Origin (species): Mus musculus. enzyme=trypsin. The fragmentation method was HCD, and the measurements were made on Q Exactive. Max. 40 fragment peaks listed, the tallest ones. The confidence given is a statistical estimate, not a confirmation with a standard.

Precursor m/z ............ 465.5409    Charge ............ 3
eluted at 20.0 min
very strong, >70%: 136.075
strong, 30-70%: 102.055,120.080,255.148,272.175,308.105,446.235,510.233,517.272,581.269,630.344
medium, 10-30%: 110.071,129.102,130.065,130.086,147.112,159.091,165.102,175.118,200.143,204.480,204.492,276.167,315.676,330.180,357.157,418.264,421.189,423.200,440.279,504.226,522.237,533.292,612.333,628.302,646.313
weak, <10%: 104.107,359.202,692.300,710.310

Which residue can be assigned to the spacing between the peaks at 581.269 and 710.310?
Measured gap 129.041 versus residue mass 129.043: a match to glutamate (E).

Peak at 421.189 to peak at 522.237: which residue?
Spacing 101.048 -> threonine (T), residue mass 101.048.

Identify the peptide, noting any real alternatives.
FC(+57.02)LTYEASM(+15.99)TR, probability 0.99

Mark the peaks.
* 175.12 = y1+ +R
* 276.17 = y2+ +T
* 423.20 = y3+ +M(+15.99)
* 510.23 = y4+ +S
* 581.27 = y5+ +A
* 710.31 = y6+ +E
* 308.11 = b2+ +FC(+57.02)
* 421.19 = b3+ +L
* 522.24 = b4+ +T
* 359.20 = y3-CH4SO+
* 446.24 = y4-CH4SO+
* 517.27 = y5-CH4SO+
* 646.31 = y6-CH4SO+
* 692.30 = y6-H2O+
* 504.23 = b4-H2O+
* 102.06 = immonium E
* 120.08 = immonium F
* 136.08 = immonium Y

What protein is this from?
Carnitine O-palmitoyltransferase 1, liver isoform (Cpt1a, P97742), residues 585 to 595; number of other genes with the same peptide: 1.

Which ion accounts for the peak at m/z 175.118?
That peak, m/z 175.118, is y1+: the last residue (R), charge 1+.

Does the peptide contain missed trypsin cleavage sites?
No, none.